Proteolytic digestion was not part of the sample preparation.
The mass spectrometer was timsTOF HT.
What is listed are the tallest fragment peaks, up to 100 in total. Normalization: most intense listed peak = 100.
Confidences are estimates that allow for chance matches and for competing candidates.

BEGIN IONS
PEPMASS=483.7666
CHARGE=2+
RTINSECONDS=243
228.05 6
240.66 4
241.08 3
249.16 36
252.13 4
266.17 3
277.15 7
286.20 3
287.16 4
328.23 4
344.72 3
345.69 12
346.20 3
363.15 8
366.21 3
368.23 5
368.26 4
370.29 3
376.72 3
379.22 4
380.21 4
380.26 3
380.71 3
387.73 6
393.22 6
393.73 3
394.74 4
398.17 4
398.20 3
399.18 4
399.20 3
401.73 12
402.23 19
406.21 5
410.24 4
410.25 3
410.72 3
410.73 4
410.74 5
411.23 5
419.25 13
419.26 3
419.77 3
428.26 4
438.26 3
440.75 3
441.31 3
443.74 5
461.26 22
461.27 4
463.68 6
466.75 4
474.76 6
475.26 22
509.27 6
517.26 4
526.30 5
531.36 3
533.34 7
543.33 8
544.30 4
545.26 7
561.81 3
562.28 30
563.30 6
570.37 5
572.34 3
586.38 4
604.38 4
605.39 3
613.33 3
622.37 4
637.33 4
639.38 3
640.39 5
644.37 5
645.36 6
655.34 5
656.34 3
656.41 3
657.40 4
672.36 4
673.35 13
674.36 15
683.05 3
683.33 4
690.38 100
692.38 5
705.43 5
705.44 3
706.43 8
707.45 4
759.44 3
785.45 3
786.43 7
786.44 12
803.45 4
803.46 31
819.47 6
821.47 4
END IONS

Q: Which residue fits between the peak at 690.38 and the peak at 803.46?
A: Peak-to-peak difference 113.08; matches leucine or isoleucine (L/I), residue mass 113.08.

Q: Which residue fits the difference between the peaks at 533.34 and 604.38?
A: For a gap of 71.04, the match is alanine (A), with residue mass 71.04.

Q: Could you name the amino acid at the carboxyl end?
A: E (glutamate).

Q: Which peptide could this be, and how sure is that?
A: {"YLKKATNE": 0.99}

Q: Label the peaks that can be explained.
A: 363.15 y3, 562.28 y5, 690.38 y6, 345.69 y6++, 803.46 y7, 402.23 y7++, 277.15 b2, 533.34 b4, 604.38 b5, 705.43 b6, 819.47 b7, 410.24 b7++, 545.26 y5-NH3, 672.36 y6-H2O, 673.35 y6-NH3, 785.45 y7-H2O, 786.44 y7-NH3, 393.22 y7-H2O++, 586.38 b5-H2O, 401.73 b7-NH3++, 249.16 a2, 474.76 prec-H2O++, 475.26 prec-NH3++, 328.23 KKA internal